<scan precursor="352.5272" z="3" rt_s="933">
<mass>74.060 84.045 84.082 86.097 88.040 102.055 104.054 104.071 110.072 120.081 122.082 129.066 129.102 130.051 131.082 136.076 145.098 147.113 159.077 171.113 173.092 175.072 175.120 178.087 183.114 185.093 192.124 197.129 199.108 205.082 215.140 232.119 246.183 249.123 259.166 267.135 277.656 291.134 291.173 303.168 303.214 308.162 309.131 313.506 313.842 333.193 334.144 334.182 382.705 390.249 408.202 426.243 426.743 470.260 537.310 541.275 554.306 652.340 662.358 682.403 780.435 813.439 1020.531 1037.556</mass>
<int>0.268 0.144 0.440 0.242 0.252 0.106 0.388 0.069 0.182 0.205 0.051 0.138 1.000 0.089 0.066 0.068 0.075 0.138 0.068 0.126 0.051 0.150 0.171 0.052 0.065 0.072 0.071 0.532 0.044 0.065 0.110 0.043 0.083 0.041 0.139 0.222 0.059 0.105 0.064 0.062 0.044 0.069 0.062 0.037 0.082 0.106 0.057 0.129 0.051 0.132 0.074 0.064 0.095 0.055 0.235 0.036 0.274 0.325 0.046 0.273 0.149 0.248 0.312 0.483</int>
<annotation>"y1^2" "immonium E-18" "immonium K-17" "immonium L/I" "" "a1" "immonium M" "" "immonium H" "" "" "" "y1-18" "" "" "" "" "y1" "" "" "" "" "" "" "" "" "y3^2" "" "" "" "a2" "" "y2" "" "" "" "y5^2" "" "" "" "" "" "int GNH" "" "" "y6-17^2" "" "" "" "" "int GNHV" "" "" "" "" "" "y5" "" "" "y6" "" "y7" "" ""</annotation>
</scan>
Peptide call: EIMKGNHVK 0.99
Chemical formula: C45H78N14O13S; Protein's organism: Homo sapiens

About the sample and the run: The sample comes from Homo sapiens. Recorded for this sample: extract: MHC class I immunoprecipitated peptides. Take into account that no protease digestion was applied to these peptides. Mass spectrometer used: orbitrap.